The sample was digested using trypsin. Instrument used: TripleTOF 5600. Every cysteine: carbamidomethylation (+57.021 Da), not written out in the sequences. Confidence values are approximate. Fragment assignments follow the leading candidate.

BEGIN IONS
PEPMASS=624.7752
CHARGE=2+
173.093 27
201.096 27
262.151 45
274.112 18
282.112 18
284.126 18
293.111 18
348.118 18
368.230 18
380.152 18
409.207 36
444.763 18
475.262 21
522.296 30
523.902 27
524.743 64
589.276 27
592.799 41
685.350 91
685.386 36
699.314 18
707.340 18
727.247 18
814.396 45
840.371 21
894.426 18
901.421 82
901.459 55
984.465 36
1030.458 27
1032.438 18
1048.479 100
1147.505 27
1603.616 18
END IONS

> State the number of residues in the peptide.
Residue count: 10.

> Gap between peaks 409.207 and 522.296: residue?
Observed 113.089, residue mass 113.084, matched to leucine or isoleucine (L/I).

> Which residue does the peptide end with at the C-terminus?
K, that is, lysine.

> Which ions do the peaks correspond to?
409.207	y3
522.296	y4
685.350	y5
814.396	y6
901.421	y7
1048.479	y8
524.743	y8²⁺
348.118	b3
727.247	b6
984.465	y8-CH4SO
1030.458	y8-H2O
173.093	a2
293.111	EY internal

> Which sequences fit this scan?
AEM(+15.99)SEYLFDK
Posterior probability: 99%

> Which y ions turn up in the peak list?
y3, y4, y5, y6, y7 and y8.